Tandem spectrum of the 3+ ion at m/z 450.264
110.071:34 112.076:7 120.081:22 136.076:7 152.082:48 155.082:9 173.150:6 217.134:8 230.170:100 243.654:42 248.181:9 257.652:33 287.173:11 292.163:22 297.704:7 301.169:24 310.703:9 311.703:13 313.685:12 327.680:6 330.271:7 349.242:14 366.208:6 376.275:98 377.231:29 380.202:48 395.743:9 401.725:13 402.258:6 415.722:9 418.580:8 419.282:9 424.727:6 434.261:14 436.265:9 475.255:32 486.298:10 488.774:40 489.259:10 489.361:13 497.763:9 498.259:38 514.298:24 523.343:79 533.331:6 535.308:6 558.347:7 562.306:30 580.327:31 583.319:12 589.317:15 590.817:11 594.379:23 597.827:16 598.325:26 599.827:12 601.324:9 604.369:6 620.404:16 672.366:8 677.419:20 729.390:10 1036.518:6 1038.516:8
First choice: (tmt)-FHSAGPFK(tmt) - 0.99
Molecular formula: C59[13C]8H99N13[15N]2O14
Calculated monoisotopic mass: 1347.7705 Da
Share of listed intensity explained: 43%
Cleavages seen: 6 of 7
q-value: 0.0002
Taxon: Homo sapiens
Order taken from the database: F1-H2
Peaks accounted for: 230.170 = cleaved tag | 376.275 = y1 | 523.343 = y2 | 110.071 = imm H | 257.652 = b2 2+ | 301.169 = b3 2+ | 514.298 = b2 | 120.081 = imm F | 292.163 = b3-H2O 2+ | 677.419 = y4 | 349.242 = a1 | 583.319 = b3-H2O | 729.390 = b5 | 486.298 = a2 | 601.324 = b3 | 310.703 = y3 2+ | 672.366 = b4 | 327.680 = b4-H2O 2+

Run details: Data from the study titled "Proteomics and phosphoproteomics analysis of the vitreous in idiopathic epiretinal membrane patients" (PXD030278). Taxon: Homo sapiens. Experimental condition: material: vitreous humor. Digested with trypsin. Spectra from Orbitrap Exploris 480, fragmentation method HCD.